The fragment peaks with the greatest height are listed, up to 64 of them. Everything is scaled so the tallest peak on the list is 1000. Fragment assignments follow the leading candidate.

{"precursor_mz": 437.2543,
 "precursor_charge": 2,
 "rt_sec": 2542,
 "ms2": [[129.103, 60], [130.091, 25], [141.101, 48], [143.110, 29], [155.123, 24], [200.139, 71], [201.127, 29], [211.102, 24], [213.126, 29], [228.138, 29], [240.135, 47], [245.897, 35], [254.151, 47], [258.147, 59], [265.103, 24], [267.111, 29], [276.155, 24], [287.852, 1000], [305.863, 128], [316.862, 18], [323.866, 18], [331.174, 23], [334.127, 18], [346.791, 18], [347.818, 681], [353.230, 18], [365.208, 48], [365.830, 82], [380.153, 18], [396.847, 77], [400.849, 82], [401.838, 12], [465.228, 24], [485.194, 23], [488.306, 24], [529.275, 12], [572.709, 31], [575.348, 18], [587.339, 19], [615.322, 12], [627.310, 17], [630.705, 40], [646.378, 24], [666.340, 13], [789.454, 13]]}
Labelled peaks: 276.155 = y2 +EK, 488.306 = y4 +LV, 575.348 = y5 +S, 646.378 = y6 +A, 228.138 = b2 +NL, 129.103 = y1-H2O, 258.147 = y2-H2O, 200.139 = a2
Candidates, best first: {"NLASLVEK": "high"}
Modifications: none
Chemical formula: C38H68N10O13
Calculated monoisotopic mass: 872.4967 Da
Precursor error: -3.1 ppm
Bonds covered: 4 of 7
Protein: Isocitrate dehydrogenase [NADP] (icd, P50216)
Precursor neutral mass: 872.494 Da
Order not shown by the fragments: N1-L2, L5-V6, E7-K8

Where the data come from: The material is from Corynebacterium glutamicum ATCC 13032. Sample conditions: strain: ATCC 13032; genotype: wild type; material: cells; medium: glucose minimal medium; time: late exponential phase; treatment: regular iron; dose: 36 µM iron. Digestion of the proteins employed trypsin. Analysis was carried out on TripleTOF 6600.